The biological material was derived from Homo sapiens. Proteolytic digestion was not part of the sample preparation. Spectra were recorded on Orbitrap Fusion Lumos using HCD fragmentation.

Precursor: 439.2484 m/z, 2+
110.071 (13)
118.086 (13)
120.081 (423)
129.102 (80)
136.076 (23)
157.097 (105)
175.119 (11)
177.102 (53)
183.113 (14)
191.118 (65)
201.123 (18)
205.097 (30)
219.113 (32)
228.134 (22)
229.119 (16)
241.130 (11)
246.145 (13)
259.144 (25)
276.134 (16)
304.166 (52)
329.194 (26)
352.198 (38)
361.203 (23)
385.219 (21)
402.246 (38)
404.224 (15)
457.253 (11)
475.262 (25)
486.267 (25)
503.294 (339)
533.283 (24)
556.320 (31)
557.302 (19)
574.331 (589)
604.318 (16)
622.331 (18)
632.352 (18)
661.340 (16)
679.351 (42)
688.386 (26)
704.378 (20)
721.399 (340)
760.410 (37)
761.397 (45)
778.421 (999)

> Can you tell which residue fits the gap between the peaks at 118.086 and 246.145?
The observed gap, 128.059, agrees with the residue mass of glutamine (Q), 128.059.

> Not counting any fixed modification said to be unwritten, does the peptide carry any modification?
No.

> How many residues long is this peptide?
The peptide has 8 residues.

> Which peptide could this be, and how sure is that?
#1 VGFATRQV [0.99]

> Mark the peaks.
y1 118.086; immonium F 120.081; a2 129.102; b2 157.097; internal GF-CO 177.102; internal FA-CO 191.118; internal GF 205.097; internal FA 219.113; y2-H2O 228.134; y2-NH3 229.119; y2 246.145; internal GFA 276.134; b3 304.166; internal ATR 329.194; y6-H2O++ 352.198; y6++ 361.203; y3-NH3 385.219; y3 402.246; internal ATRQ 457.253; y4-NH3 486.267; y4 503.294; y5-H2O 556.320; y5-NH3 557.302; y5 574.331; b6 632.352; y6-NH3 704.378; y6 721.399; b7 760.410; y7-NH3 761.397; y7 778.421

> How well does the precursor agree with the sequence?
m/z calculated: 439.2482. Resulting error: +0.6 ppm.

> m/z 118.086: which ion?
For m/z 118.086, the assignment is y1: the last residue (V), charge 1+.

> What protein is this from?
Fatty acid-binding protein, brain (FABP7, O15540), residues 26 to 33; it is shared, with other genes numbering 1.

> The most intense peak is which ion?
Ion: y7. m/z: 778.421. Corresponds to the last 7 residues (GFATRQV), charge 1+.